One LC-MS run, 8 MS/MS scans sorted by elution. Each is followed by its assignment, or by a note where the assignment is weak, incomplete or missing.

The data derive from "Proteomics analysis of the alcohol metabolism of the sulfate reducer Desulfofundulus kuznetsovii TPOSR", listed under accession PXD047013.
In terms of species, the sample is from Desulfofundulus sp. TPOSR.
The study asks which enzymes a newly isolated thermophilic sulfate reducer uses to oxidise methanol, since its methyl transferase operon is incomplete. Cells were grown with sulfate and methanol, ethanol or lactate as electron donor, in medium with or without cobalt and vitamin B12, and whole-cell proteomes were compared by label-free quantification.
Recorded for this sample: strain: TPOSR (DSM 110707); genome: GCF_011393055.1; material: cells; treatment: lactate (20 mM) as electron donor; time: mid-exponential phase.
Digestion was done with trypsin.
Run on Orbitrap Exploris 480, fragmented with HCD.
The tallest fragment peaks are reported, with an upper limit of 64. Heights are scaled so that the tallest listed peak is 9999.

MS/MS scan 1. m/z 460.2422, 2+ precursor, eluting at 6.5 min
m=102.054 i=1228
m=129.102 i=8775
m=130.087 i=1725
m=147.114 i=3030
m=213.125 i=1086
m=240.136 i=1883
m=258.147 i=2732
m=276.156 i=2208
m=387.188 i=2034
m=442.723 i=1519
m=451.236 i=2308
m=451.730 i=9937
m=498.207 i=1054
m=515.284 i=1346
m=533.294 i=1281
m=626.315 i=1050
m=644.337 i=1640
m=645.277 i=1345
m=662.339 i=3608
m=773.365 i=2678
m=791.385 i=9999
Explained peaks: 102.054 [imm. E]; 129.102 [y1-H2O]; 130.087 [y1-NH3]; 147.114 [y1]; 240.136 [b3-H2O]; 258.147 [b3]; 276.156 [y2]; 387.188 [b4]; 451.236 [p-H2O++]; 451.730 [p-NH3++]; 515.284 [y5-H2O]; 533.294 [y5]; 626.315 [b7-H2O]; 644.337 [b7]; 662.339 [y6]; 773.365 [b8]
Proposed peptide: SGLEGSLEK
ID confidence: 98%

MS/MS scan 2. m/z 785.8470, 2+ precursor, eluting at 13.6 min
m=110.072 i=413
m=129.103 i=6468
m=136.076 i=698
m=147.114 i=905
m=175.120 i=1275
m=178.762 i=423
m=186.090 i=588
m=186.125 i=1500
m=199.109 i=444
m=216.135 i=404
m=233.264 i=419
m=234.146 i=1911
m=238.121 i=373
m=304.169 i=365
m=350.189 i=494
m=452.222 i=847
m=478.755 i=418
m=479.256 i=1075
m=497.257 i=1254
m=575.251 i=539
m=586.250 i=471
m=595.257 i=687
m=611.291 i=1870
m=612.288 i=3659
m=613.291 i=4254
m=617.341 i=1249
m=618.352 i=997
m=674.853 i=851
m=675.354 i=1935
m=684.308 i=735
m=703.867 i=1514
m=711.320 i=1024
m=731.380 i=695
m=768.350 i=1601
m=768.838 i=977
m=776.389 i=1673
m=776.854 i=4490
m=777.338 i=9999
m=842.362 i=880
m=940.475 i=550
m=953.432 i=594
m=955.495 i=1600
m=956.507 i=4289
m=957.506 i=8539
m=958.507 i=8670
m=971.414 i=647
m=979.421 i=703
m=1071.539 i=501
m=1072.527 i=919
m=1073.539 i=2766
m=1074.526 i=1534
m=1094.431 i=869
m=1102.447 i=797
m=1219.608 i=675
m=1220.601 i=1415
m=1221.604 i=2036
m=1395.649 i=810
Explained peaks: 110.072 [imm. H]; 129.103 [y1-H2O]; 136.076 [imm. Y]; 147.114 [y1]; 186.090 [b2]; 216.135 [y2-H2O]; 234.146 [y2]; 452.222 [y4]; 575.251 [b5-NH3]; 684.308 [y11-H2O++]; 711.320 [y6]; 777.338 [p-NH3++]; 842.362 [y7]; 971.414 [b8-NH3]; 979.421 [y8]; 1102.447 [b9-NH3]
Proposed peptide: QGYKDHMQMSMSK
ID confidence: 98%

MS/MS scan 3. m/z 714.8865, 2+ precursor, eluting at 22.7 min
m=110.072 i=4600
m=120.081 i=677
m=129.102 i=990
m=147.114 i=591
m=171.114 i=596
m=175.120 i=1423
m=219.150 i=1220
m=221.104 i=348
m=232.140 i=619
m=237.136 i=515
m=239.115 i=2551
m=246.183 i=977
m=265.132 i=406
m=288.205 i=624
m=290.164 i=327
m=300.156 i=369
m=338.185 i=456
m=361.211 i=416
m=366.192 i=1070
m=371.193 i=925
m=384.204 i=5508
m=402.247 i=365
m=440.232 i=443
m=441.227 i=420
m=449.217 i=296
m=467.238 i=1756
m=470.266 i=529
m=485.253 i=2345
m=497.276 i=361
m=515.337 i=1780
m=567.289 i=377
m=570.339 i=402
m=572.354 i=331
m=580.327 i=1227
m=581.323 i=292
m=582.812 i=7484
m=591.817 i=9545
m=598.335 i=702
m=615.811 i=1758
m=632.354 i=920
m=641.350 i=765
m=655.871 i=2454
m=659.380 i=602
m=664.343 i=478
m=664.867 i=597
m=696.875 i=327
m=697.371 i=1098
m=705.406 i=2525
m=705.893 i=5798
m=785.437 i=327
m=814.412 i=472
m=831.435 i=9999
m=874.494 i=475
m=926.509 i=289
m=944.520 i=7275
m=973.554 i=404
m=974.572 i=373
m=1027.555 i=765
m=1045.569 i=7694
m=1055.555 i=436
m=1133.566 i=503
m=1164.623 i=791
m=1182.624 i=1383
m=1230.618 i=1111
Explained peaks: 110.072 [imm. H]; 120.081 [imm. F]; 171.114 [internal GL]; 175.120 [y1]; 219.150 [a2]; 221.104 [internal HT-H2O]; 232.140 [y2]; 237.136 [internal VH]; 239.115 [internal HT]; 338.185 [internal VHT]; 366.192 [b3-H2O]; 384.204 [b3]; 402.247 [y4]; 467.238 [b4-H2O]; 485.253 [b4]; 515.337 [y5]; 570.339 [a5]; 572.354 [y6]; 580.327 [b5-H2O]; 582.812 [y12-H2O++]; 591.817 [y12++]; 598.335 [b5]; 641.350 [y13++]; 659.380 [y7]; 814.412 [y9-NH3]; 831.435 [y9]; 926.509 [y10-H2O]; 944.520 [y10]; 1027.555 [y11-H2O]; 1045.569 [y11]; 1164.623 [y12-H2O]; 1182.624 [y12]
Proposed peptide: FVHTLN(+0.98)GSGLAVGR
ID confidence: 90%

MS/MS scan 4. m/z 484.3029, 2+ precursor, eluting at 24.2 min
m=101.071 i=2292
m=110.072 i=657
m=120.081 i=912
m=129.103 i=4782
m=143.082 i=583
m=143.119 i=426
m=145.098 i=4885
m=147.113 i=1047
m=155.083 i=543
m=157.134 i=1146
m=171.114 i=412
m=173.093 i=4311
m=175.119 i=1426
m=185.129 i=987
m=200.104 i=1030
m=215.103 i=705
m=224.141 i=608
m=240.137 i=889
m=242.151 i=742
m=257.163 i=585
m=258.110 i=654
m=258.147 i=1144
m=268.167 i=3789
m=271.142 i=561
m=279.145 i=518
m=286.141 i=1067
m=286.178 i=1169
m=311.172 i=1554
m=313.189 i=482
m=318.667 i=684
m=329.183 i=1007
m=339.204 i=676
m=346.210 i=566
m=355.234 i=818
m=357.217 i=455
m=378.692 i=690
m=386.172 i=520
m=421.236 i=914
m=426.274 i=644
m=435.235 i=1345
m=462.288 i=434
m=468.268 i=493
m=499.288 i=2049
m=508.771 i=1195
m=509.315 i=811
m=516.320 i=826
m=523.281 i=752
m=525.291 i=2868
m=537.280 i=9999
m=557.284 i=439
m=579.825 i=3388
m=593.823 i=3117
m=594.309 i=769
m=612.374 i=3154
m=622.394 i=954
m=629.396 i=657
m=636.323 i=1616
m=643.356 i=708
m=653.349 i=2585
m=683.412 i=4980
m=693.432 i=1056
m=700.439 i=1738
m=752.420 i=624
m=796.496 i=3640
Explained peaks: 101.071 [imm. Q]; 129.103 [y1-H2O]; 147.113 [y1]; 155.083 [b2]; 242.151 [internal ALG]; 257.163 [y2-H2O]; 258.147 [y2-NH3]; 268.167 [b3]; 313.189 [internal LAQ]; 329.183 [y3-NH3]; 339.204 [b4]; 346.210 [y3]; 355.234 [internal LALG]; 499.288 [y5-NH3]; 509.315 [b6]; 516.320 [y5]; 612.374 [y6-NH3]; 622.394 [b7]; 629.396 [y6]; 683.412 [y7-NH3]; 693.432 [b8]; 700.439 [y7]; 796.496 [y8-NH3]
Proposed peptide: T(-18.01)ALALGLAQK
ID confidence: 35%

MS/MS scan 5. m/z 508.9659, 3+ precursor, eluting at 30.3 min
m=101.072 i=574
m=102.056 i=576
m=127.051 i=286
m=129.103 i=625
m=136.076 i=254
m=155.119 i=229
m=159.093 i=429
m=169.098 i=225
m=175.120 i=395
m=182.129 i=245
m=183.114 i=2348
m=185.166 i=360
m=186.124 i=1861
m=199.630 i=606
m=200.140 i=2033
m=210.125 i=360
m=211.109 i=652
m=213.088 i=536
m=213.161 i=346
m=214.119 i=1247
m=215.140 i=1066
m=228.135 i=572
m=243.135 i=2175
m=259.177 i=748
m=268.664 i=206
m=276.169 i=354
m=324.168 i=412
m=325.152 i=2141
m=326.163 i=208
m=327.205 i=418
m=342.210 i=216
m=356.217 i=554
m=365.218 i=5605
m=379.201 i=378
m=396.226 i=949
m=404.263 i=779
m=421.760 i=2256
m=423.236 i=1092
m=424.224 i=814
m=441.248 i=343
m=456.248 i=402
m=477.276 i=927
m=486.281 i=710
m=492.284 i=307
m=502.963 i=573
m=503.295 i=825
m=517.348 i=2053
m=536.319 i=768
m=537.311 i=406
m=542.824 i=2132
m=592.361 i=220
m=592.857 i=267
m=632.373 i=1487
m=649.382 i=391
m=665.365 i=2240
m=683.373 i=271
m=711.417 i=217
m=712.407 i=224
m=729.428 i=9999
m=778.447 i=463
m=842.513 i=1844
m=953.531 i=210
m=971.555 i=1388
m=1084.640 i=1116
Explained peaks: 101.072 [a1]; 102.056 [imm. E]; 129.103 [y1-H2O]; 200.140 [a2]; 210.125 [b2-H2O]; 211.109 [b2-NH3]; 228.135 [b2]; 259.177 [y4++]; 324.168 [b3-H2O]; 325.152 [b3-NH3]; 327.205 [internal NVL]; 342.210 [internal VLE]; 356.217 [y6-H2O++]; 365.218 [y6++]; 404.263 [y3]; 421.760 [y7++]; 423.236 [b4-H2O]; 424.224 [b4-NH3]; 441.248 [b4]; 477.276 [y8-H2O++]; 486.281 [y8++]; 502.963 [p-H2O+++]; 503.295 [p-NH3+++]; 517.348 [y4]; 536.319 [b5-H2O]; 537.311 [b5-NH3]; 542.824 [y9++]; 592.361 [y10++]; 632.373 [y5]; 649.382 [y11++]; 665.365 [b6-H2O]; 683.373 [b6]; 711.417 [y6-H2O]; 712.407 [y6-NH3]; 729.428 [y6]; 778.447 [b7-H2O]; 842.513 [y7]; 953.531 [y8-H2O]; 971.555 [y8]; 1084.640 [y9]
Proposed peptide: QVNVLELPDLKT(+27.99)K
ID confidence: 85%

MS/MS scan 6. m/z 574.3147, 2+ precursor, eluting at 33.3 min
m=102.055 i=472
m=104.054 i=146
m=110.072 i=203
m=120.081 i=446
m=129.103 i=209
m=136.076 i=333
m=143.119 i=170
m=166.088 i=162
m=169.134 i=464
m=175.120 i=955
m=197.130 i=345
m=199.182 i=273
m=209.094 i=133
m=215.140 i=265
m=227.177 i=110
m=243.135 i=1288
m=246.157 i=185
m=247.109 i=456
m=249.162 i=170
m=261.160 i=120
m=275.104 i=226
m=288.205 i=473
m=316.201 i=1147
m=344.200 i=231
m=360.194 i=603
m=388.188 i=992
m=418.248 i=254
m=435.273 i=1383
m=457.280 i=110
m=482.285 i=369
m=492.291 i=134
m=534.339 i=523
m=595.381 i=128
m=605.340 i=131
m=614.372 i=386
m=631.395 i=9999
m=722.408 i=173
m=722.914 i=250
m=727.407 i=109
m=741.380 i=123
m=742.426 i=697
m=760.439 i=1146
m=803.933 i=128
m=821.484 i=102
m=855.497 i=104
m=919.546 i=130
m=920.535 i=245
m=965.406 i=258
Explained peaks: 102.055 [imm. E]; 120.081 [imm. F]; 136.076 [imm. Y]; 169.134 [internal PV-CO]; 175.120 [y1]; 197.130 [internal PV]; 215.140 [internal LE-CO]; 243.135 [internal LE]; 247.109 [a2]; 261.160 [internal FI]; 275.104 [b2]; 288.205 [y2]; 316.201 [y5++]; 344.200 [internal PVF]; 360.194 [a3]; 388.188 [b3]; 418.248 [y3-NH3]; 435.273 [y3]; 457.280 [internal PVFI]; 534.339 [y4]; 614.372 [y5-NH3]; 631.395 [y5]; 742.426 [y6-H2O]; 760.439 [y6]
Proposed peptide: (-18.01)-EYLEPVFIR
ID confidence: 75%

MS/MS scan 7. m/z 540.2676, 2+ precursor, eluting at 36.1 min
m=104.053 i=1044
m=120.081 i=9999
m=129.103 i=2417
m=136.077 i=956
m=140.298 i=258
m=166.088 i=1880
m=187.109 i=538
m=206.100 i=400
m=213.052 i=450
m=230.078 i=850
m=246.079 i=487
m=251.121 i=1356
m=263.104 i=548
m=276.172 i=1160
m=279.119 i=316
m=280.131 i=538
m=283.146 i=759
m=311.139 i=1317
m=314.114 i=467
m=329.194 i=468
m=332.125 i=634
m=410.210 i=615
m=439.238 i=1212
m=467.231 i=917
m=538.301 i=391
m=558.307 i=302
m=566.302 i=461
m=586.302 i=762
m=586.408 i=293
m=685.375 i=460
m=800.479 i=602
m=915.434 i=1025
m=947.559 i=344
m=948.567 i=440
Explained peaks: 120.081 [imm. F]; 136.077 [imm. Y]; 166.088 [y1]; 230.078 [internal DN]; 263.104 [y2-NH3]; 276.172 [b2]; 280.131 [y2]; 283.146 [internal YF-CO]; 311.139 [internal YF]; 410.210 [internal YFV]; 439.238 [b3]; 558.307 [a4]; 586.302 [b4]; 685.375 [b5]; 915.434 [y7-NH3]
Proposed peptide: FKYFVDNF
ID confidence: 99%

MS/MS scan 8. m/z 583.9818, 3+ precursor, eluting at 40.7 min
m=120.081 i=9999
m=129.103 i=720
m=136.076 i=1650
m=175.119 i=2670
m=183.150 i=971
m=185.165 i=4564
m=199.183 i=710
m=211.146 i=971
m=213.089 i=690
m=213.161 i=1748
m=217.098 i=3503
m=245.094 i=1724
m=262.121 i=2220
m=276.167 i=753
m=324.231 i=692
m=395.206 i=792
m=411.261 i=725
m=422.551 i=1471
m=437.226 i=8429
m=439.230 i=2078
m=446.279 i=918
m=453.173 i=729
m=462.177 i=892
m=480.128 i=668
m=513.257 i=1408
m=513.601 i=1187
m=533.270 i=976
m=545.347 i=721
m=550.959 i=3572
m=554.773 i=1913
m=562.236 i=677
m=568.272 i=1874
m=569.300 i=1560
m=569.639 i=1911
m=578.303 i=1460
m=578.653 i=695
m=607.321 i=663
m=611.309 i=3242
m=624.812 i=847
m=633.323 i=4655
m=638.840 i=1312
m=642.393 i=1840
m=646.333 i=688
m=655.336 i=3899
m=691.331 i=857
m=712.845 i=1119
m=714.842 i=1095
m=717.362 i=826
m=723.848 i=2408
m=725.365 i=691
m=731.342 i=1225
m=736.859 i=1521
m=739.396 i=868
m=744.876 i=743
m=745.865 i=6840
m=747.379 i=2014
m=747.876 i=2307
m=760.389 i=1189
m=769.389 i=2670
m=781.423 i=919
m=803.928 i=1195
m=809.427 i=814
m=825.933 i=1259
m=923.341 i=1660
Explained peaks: no assignments
Proposed peptide: unidentified